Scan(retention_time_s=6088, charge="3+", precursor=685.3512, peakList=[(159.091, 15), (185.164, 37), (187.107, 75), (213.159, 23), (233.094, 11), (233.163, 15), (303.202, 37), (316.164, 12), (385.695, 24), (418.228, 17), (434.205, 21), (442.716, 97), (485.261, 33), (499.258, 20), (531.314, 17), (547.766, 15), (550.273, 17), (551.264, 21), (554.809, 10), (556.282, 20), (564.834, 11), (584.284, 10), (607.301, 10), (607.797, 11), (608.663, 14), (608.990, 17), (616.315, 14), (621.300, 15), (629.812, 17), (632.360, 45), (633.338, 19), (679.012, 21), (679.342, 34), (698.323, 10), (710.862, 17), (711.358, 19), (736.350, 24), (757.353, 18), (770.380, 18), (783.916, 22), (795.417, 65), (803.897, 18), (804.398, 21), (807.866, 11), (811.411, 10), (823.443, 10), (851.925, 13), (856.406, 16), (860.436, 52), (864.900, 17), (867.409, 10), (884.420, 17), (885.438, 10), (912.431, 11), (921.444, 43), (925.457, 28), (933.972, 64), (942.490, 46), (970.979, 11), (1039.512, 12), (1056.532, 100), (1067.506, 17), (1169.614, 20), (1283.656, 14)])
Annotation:
303.202  y3 +GVK
418.228  y4 +D
531.314  y5 +I
632.360  y6 +T
795.417  y7 +Y
942.490  y8 +F
1056.532  y9 +N
1169.614  y10 +I
1283.656  y11 +N
710.862  y12(2+) +H
803.897  y14(2+) +AD
860.436  y15(2+) +I
925.457  y8-NH3
1039.512  y9-NH3
851.925  y15-NH3(2+)
867.409  b7-H2O
434.205  b7-H2O(2+)
547.766  b9-H2O(2+)
621.300  b10-H2O(2+)
679.342  precursor-H2O(3+)
711.358  y12(2+)+i
804.398  y14(2+)+i
What it could be:
#1 K(carb)YIADHNINFYTIDGVK (highly likely, 85%)
#2 (carb)-KYIADHNINFYTIDGVK (less likely, 5%)
Chemical formula: C94H140N24O28; Monoisotopic mass: 2053.0269 Da; Precursor mass error: +2.4 ppm; Share of listed intensity explained: 41%; Measured neutral mass: 2053.032 Da; Residues the ladder does not order: K1-Y2, A4-D5, G15-K17

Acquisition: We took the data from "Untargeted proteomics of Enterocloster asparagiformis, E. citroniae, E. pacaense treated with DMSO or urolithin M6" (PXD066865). Sample conditions: material: cell lysate; treatment: vehicle (DMSO); time: 4 h. Proteins were cut into peptides with trypsin. What were the spectra measured on? Orbitrap Fusion.